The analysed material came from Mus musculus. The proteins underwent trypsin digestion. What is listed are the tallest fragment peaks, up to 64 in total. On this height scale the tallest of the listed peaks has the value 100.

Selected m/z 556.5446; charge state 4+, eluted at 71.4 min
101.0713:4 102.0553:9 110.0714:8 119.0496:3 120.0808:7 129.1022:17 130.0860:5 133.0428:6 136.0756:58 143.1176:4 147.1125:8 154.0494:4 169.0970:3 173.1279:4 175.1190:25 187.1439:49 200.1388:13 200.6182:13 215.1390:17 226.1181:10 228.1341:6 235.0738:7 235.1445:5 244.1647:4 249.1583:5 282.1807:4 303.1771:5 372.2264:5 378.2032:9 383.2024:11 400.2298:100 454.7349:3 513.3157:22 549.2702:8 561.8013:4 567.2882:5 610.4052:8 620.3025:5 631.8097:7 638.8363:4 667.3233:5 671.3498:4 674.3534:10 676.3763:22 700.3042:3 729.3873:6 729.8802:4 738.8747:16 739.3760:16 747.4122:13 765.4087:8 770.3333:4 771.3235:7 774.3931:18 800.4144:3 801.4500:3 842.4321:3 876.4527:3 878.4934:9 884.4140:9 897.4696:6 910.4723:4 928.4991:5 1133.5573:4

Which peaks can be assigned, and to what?
y1 at 175.12, y2 at 303.18, y3 at 400.23, y3++ at 200.62, y4 at 513.32, y5 at 676.38, y6 at 747.41, y7 at 876.45, b2 at 215.14, b3 at 378.20, b6 at 671.35, b8 at 928.50, b10++ at 561.80, b12++ at 638.84, b13++ at 674.35, b14++ at 738.87, b15++ at 774.39, y3-NH3 at 383.20, b8-H2O at 910.47, b14-H2O++ at 729.88, a2 at 187.14, int PQ at 226.12, Imm-Q at 101.07, Imm-E at 102.06, Imm-H at 110.07, Imm-Y at 136.08, b14++ M+1 at 739.38

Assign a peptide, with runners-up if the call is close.
TIYVGHKEPPPGAEAYIPQR (prob. 0.99)

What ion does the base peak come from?
m/z 400.2298 is labelled y3, which refers to the last 3 residues (PQR), charge 1+.